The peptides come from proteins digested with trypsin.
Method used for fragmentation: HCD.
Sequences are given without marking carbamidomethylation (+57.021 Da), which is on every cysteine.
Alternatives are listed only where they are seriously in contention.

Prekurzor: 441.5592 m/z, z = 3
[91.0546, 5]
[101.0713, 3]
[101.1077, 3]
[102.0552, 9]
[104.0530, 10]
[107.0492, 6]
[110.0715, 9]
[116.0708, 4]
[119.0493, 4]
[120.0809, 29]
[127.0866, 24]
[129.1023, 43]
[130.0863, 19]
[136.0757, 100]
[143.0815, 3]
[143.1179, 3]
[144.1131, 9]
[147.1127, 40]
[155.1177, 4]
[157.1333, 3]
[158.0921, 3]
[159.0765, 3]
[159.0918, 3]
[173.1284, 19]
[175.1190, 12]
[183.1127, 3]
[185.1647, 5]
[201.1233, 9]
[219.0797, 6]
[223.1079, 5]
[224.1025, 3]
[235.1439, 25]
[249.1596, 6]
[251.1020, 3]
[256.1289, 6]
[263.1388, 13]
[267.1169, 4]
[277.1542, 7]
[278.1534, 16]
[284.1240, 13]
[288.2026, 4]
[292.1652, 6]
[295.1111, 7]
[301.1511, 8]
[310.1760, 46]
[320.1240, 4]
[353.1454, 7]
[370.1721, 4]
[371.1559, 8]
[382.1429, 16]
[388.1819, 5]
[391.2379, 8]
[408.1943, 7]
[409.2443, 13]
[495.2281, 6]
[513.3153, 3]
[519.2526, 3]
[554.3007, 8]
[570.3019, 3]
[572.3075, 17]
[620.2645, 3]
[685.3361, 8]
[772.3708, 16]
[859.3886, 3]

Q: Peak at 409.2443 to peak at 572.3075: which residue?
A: Observed difference: 163.0632. Matching residue: tyrosine (Y). Residue mass: 163.0633.

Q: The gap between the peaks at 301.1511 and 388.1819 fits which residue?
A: Difference 87.0308, in line with serine (S) (residue mass 87.0320).

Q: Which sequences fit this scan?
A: [+43.0058]-KESYSIYVYK
Assignment confidence: 0.99
Could also be: none close

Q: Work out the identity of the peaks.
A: imm(K) 101.1077; imm(E) 102.0552; y(1)-H2O 129.1023; y(1)-NH3 130.0863; imm(Y) 136.0757; a(1) 144.1131; y(1) 147.1127; internal-SI-CO 173.1284; internal-SI-H2O 183.1127; internal-SI 201.1233; internal-SY-CO 223.1079; internal-YV-CO 235.1439; internal-IY-CO 249.1596; internal-SY 251.1020; internal-YV 263.1388; internal-IY 277.1542; b(2)-NH3 284.1240; y(2)-H2O 292.1652; b(2) 301.1511; y(2) 310.1760; b(3)-H2O 370.1721; b(3)-NH3 371.1559; b(3) 388.1819; y(3) 409.2443; y(4)-H2O 554.3007; y(4) 572.3075; b(5)-H2O 620.2645

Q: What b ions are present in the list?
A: b2 and b3.

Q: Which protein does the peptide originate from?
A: Histone H2B type 3-B (H2BC26, Q8N257), residues 35 to 44 (shared; other genes: 6).